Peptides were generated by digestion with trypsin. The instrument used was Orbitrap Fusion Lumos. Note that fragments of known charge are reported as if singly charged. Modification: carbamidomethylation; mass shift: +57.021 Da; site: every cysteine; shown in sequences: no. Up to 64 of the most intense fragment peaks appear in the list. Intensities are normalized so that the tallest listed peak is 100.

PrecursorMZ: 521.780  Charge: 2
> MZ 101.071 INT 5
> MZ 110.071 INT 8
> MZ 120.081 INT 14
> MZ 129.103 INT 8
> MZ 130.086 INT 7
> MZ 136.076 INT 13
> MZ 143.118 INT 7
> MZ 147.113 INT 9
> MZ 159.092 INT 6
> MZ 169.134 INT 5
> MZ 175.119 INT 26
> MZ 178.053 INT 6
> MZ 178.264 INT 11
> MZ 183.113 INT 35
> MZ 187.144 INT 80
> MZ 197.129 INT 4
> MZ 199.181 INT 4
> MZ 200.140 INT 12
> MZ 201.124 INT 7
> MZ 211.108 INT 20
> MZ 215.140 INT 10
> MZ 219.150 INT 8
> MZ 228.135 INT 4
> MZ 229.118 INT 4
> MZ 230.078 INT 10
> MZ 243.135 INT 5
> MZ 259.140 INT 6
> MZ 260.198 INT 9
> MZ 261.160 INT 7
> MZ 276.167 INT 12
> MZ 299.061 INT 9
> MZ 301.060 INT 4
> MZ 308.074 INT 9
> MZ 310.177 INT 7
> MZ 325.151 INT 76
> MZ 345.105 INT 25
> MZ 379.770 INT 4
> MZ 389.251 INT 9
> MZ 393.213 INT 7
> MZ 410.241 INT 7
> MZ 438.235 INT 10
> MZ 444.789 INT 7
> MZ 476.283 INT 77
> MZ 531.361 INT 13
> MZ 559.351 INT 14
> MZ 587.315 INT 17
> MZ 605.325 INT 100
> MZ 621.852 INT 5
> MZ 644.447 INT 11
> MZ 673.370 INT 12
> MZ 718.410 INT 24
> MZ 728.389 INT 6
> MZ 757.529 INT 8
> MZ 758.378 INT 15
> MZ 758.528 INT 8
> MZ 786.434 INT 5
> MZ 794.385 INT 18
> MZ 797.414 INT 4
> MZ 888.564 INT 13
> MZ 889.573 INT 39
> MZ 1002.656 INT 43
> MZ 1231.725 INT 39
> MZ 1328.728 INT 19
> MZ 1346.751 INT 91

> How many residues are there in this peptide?
9 amino acid residues.

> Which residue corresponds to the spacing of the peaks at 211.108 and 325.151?
A residue mass of 114.043, that of asparagine (N), matches the observed gap of 114.043.

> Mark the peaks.
605.325 [y5] | 476.283 [y4] | 325.151 [b3] | 183.113 [a2] | 175.119 [y1] | 718.410 [y6] | 211.108 [b2] | 587.315 [y5-H2O] | 276.167 [y2] | 438.235 [b4] | 389.251 [y3] | 410.241 [a4] | 259.140 [y2-NH3] | 101.071 [Q immonium]

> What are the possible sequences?
1. (pyro)-QVNLESLTR, 99%

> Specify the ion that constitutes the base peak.
What appears at m/z 605.325 is y5, namely the last 5 residues (ESLTR), charge 1+.

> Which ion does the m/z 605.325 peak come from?
The ion observed at m/z 605.325 is y5. It represents the last 5 residues (ESLTR), charge 1+.